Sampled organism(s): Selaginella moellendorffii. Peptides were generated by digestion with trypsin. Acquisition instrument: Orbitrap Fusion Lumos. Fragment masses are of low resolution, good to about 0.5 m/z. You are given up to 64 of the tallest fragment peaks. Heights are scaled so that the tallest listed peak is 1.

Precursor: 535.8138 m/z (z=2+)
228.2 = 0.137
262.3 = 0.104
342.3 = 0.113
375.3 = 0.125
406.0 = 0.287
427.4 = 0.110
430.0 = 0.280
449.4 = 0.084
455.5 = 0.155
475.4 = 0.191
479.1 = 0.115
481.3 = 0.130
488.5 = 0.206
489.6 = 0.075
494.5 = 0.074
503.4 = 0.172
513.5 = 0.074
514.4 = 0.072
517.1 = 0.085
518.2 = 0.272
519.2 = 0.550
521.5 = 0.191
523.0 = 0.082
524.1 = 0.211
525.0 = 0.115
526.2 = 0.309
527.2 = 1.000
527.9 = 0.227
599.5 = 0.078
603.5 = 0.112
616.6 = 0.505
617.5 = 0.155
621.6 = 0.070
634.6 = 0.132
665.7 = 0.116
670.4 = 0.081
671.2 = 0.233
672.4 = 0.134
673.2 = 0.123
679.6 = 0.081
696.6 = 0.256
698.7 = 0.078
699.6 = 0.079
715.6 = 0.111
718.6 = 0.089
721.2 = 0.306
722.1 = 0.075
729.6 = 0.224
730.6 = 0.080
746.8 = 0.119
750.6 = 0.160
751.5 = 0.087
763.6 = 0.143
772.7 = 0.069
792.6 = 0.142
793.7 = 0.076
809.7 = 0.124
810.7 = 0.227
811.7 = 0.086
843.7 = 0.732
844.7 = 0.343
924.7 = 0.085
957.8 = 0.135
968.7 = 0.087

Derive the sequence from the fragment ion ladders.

A neutral mass of 1069.613 Da follows from the precursor at m/z 535.8138 with charge 2+.

Here is the y series, read from the C-terminus and starting from water plus a proton (19.018):
y2 262.3: +243.3 = maybe D + K/Q, or E + N, or G + W, or R + S; order not shown
y3 375.3: +113.0 = L/I
y4 488.5: +113.2 = L/I
y5 616.6: +128.1 = K/Q
y6 729.6: +113.0 = L/I
y7 843.7: +114.1 = N
y8 957.8: +114.1 = N
Subtracting the last y ion from MH+: 112.8 = L/I

Start at 1.007 (a proton) and follow the b series from the N-terminus:
b2 228.2: +227.2 = maybe A + R, or K/Q + V, or L/I + N; order not shown
b3 342.3: +114.1 = N
b4 455.5: +113.2 = L/I
b6 696.6: +241.1 = maybe K/Q + L/I; order not shown
b7 809.7: +113.1 = L/I
b8 924.7: +115.0 = D
Spacing between the final b ion and MH+ minus water: 127.9 = K/Q

The peptide LNNIQLLDK is the match, with a theoretical mass of 1069.613 Da. The masses do not tell L from I or K from Q, so that choice is not read from the ladders.

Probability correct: 99%
Peak annotations: 228.2 b(2) | 262.3 y(2) | 342.3 b(3) | 375.3 y(3) | 455.5 b(4) | 488.5 y(4) | 489.6 y(4) isotope | 527.2 prec-H2O++ | 599.5 y(5)-NH3 | 616.6 y(5) | 617.5 y(5) isotope | 696.6 b(6) | 729.6 y(6) | 730.6 y(6) isotope | 792.6 b(7)-NH3 | 793.7 b(7)-NH3 isotope | 809.7 b(7) | 843.7 y(7) | 844.7 y(7) isotope | 924.7 b(8) | 957.8 y(8)